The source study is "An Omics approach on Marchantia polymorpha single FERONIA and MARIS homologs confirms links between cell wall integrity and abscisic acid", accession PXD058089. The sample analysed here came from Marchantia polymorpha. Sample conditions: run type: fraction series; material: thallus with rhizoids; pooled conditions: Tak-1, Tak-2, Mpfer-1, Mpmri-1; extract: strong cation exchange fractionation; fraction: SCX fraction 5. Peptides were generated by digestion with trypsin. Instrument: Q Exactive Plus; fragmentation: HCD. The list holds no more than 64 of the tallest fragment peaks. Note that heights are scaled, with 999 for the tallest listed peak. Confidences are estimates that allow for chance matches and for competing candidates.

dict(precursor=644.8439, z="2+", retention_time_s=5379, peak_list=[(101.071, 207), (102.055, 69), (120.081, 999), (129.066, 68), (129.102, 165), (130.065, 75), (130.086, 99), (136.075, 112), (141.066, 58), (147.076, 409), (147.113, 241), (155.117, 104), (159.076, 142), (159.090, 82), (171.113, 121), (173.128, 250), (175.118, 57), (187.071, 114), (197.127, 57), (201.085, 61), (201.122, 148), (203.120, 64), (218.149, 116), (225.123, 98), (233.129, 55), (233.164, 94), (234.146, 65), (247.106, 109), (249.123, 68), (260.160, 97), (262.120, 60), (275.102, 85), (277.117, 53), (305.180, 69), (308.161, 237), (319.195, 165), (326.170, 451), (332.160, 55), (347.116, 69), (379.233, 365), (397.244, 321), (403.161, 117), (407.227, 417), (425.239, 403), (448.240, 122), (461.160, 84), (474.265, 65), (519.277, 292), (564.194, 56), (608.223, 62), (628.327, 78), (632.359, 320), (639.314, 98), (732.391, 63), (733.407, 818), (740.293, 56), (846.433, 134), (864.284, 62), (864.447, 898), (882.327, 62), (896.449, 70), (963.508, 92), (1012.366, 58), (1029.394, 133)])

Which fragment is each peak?
- 147.113: y1
- 218.149: y2
- 319.195: y3
- 448.240: y4
- 519.277: y5
- 632.359: y6
- 733.407: y7
- 864.447: y8
- 963.508: y9
- 225.123: b2
- 326.170: b3
- 425.239: b4
- 129.102: y1-H2O
- 130.086: y1-NH3
- 201.122: y2-NH3
- 846.433: y8-H2O
- 308.161: b3-H2O
- 407.227: b4-H2O
- 639.314: b6-H2O
- 197.127: a2
- 397.244: a4
- 201.085: internal-AE
- 332.160: internal-TVM
- 101.071: Q immonium
- 102.055: E immonium

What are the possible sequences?
1. (pyro)-QLTVMTLAETAK (near certain)